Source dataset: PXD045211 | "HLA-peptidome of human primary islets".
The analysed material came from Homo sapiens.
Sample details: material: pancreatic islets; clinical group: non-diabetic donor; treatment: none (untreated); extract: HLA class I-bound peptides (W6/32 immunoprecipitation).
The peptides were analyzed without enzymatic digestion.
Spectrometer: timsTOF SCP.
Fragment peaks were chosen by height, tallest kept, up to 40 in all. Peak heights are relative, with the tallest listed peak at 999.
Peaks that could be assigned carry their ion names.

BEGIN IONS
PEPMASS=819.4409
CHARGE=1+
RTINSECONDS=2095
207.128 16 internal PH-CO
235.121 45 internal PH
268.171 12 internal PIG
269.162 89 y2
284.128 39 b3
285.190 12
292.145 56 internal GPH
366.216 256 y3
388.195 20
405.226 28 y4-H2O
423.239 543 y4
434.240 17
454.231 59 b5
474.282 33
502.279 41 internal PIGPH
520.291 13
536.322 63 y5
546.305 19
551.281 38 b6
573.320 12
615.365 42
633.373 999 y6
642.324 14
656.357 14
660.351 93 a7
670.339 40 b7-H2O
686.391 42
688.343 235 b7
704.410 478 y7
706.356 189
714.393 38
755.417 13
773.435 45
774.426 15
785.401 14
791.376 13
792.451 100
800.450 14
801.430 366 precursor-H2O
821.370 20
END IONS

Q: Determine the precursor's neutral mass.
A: 818.434 Da, where the mass equals 1 times (m/z − 1.00728).

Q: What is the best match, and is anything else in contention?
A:
* DAPIGPHL (near certain)

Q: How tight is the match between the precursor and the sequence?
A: The calculated m/z is 819.4359, so the error is +6.1 ppm.